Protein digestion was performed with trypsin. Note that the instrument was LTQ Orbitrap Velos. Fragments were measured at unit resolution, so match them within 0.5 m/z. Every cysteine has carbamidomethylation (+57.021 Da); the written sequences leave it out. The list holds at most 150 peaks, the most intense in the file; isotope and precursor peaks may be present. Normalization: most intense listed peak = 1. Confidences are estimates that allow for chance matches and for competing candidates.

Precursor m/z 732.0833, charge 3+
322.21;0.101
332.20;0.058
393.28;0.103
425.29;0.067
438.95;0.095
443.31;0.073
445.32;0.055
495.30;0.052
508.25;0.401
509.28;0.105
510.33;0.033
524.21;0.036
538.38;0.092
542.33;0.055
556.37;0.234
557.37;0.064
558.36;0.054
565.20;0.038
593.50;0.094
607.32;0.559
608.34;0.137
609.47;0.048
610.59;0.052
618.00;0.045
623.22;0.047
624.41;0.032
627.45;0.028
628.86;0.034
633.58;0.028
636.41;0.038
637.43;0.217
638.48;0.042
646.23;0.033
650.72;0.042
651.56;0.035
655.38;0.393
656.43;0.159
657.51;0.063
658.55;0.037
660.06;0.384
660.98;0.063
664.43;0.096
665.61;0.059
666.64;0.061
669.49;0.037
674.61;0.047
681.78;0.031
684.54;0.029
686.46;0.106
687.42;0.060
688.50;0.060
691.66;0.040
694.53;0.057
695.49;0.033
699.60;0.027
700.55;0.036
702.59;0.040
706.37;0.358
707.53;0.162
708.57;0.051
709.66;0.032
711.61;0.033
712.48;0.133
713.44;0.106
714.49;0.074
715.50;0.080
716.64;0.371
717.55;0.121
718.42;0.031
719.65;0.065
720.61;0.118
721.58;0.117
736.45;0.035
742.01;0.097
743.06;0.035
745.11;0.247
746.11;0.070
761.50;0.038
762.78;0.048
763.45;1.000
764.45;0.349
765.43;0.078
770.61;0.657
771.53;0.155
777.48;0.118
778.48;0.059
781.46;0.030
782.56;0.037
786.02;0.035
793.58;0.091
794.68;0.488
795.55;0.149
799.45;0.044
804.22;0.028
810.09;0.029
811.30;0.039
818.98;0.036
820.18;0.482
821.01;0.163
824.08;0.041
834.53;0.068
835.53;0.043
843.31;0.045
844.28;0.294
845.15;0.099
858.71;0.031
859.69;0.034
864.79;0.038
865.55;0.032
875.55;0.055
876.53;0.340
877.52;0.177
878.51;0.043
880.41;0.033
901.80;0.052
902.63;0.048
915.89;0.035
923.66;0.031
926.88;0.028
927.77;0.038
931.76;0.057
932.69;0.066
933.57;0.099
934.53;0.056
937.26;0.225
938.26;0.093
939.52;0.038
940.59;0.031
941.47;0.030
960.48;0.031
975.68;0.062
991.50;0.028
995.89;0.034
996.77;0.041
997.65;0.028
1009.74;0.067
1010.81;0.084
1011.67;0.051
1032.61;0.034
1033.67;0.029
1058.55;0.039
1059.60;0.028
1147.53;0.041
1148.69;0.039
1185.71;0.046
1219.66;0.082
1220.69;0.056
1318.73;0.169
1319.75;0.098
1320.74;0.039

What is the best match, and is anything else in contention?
{"IDLTIVGPEAPLVIGVVDAFR": 0.99}

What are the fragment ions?
322.21,y2
393.28,y3
508.25,y4
607.32,y5
706.37,y6
763.45,y7
876.53,y8
438.95,y8++
1185.71,y11
593.50,y11++
742.01,y14++
770.61,y15++
820.18,y16++
443.31,b4
556.37,b5
655.38,b6
712.48,b7
1219.66,b12
1318.73,b13
660.06,b13++
716.64,b14++
745.11,b15++
794.68,b16++
844.28,b17++
937.26,b19++
1010.81,b20++
538.38,b5-H2O
637.43,b6-H2O
509.28,y4 13C
557.37,b5 13C
608.34,y5 13C
638.48,b6-H2O 13C
656.43,b6 13C
707.53,y6 13C
764.45,y7 13C
877.52,y8 13C
1220.69,b12 13C
1319.75,b13 13C

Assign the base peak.
The m/z 763.45 peak is y7, meaning the last 7 residues (GVVDAFR), charge 1+.